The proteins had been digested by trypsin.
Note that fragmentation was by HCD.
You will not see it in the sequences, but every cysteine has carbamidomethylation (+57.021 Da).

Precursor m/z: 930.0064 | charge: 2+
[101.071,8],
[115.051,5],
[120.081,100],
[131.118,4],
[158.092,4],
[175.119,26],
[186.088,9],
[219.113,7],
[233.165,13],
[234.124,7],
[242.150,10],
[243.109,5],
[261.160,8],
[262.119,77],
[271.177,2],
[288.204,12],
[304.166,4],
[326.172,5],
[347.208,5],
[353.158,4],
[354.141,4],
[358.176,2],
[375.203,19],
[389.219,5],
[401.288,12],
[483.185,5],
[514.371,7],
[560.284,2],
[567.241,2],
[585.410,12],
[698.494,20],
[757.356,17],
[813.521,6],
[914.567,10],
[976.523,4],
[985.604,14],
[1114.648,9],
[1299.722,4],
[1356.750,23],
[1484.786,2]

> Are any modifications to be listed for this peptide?
Yes. Present: carbamylation on the N-terminus.

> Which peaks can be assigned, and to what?
ion	m/z
y1+	175.12
y2+	288.20
y3+	401.29
y4+	514.37
y5+	585.41
y6+	698.49
y7+	813.52
y8+	914.57
y9+	985.60
y10+	1114.65
y12+	1299.72
y13+	1356.75
b1+	115.05
b2+	262.12
b3+	375.20
b5+	560.28
y1-NH3+	158.09
y2-NH3+	271.18
a2+	234.12
a3+	347.21
internal QG	186.09
internal FL-CO	233.17
internal LQ	242.15
internal QGG	243.11
internal FL	261.16
internal FLQ	389.22
imm(Q)	101.07
imm(F)	120.08

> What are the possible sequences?
(carb)-AFLQGGQEATDIALLLR
Estimated confidence: almost certain, 99%
Other candidates: none